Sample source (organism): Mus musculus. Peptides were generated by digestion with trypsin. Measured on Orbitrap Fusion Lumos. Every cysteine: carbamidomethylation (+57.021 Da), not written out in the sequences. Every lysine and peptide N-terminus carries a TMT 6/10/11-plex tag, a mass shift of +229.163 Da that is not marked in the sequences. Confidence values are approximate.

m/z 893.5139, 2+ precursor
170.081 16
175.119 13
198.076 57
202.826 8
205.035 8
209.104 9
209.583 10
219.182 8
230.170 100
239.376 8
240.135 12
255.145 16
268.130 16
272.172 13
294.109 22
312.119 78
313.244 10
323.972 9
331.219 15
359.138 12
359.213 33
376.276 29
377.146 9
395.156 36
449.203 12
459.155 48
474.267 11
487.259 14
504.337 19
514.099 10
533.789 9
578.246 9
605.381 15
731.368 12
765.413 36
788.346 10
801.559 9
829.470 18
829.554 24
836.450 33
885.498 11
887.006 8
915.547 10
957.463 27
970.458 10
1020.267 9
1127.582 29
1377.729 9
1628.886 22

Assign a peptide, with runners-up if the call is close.
1) ELKPEQETTPR	0.99

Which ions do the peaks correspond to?
175.119: y1, 230.170: intact tag, 255.145: y2-NH3, 272.172: y2, 331.219: a1, 359.213: b1, 474.267: y4, 731.368: y6, 801.559: a3, 829.554: b3, 957.463: y8

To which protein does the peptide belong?
Band 4.1-like protein 1 (Epb41l1, Q9Z2H5), residues 481 to 491.